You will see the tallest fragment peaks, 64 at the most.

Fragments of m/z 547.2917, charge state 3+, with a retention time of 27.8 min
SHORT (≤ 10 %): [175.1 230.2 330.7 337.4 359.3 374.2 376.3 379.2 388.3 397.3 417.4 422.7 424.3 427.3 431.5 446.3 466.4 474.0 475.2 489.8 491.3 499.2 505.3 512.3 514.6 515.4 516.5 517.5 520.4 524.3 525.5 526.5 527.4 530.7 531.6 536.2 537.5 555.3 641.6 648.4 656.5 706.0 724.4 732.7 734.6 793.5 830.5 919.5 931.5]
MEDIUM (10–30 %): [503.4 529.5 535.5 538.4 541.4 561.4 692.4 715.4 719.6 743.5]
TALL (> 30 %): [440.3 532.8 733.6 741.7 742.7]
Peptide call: [+229.1629]-ETTMTSSTQIRR
Match probability: 99%
Modified residues: a TMT 6/10/11-plex tag on the N-terminus
Chemical formula: C63[13C]4H119N20[15N]O24S
Theoretical neutral mass: 1638.8562 Da
Error: -1.8 ppm
Share of listed intensity explained: 36%
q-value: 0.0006
Source protein: Titin (Ttn, A2ASS6)
Species: Mus musculus
Observed mass: 1638.853 Da
Stretches of unproven order: S7-R11
Fragment ions: 440.3 b6^2+, 733.6 b11^2+, 541.4 precursor-H2O^3+, 692.4 b4, 561.4 b3, 641.6 y11^2+, 175.1 y1, 656.5 y5-NH3, 427.3 y3-NH3, 793.5 b5, 424.3 y7^2+, 359.3 b1, 555.3 y4-NH3

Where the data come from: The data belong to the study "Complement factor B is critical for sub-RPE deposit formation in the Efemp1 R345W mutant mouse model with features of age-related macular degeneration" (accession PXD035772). Material from Mus musculus was analysed. Digestion: trypsin. MS2 spectra: CID, acquired on Orbitrap Fusion Lumos. MS2 resolution: low (0.5 m/z tolerance).